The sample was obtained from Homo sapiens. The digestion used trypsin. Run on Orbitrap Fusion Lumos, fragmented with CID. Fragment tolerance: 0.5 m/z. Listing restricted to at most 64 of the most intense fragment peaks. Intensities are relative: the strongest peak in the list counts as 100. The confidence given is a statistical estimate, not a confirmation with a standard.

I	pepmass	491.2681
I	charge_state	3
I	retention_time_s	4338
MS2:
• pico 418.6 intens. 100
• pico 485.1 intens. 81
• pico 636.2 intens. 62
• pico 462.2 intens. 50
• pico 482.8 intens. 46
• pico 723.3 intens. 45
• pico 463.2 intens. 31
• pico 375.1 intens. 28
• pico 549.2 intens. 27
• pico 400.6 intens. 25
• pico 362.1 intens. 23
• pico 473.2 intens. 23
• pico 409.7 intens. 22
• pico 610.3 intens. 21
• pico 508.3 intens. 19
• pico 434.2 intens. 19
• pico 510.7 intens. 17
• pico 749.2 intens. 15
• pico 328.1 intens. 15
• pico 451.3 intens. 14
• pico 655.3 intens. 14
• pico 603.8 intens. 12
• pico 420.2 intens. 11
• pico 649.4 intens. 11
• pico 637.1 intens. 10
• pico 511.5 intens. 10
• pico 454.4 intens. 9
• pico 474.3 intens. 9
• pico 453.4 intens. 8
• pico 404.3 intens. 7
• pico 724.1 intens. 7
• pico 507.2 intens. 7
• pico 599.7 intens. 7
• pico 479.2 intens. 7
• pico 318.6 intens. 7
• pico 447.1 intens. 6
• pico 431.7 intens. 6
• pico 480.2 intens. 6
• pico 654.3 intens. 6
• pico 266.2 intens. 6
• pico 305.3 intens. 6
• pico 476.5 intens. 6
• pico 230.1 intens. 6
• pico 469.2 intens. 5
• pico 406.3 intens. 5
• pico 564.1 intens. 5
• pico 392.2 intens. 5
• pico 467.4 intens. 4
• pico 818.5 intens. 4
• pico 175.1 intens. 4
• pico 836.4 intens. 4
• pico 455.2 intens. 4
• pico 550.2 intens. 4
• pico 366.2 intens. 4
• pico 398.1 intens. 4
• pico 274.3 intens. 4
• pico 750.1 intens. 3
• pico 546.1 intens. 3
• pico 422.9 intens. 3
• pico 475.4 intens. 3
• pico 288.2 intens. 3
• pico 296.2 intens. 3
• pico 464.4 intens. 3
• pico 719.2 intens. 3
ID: (+304.21)-FSALLSDC(+57.02)VR
Conf.: very high, 99%
Modified residues: a TMTpro tag on the N-terminus and carbamidomethylation on C8
Elemental formula: C58[13C]7H107N15[15N]2O19S
Calculated mass: 1470.7825 Da
Bond coverage: 6 of 9
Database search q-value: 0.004
Taxon: Homo sapiens
Order taken from the database: F1-A3, C8-V9
Interpreted peaks: b5^2 at 418.6 | precursor-H2O^3 at 485.1 | y5 at 636.2 | b6^2 at 462.2 | b4 at 723.3 | y6^2 at 375.1 | y4 at 549.2 | b5-H2O^2 at 409.7 | b3 at 610.3 | y3 at 434.2 | y9^2 or b7-H2O^2 at 510.7 | y6 at 749.2 | b9^2 at 649.4 | y5 M+1 at 637.1 | b6-H2O^2 at 453.4 | b4 M+1 at 724.1 | y5^2 at 318.6 | y7^2 at 431.7 | y1 at 175.1 | b5 at 836.4 | y4 M+1 at 550.2 | y6 M+1 at 750.1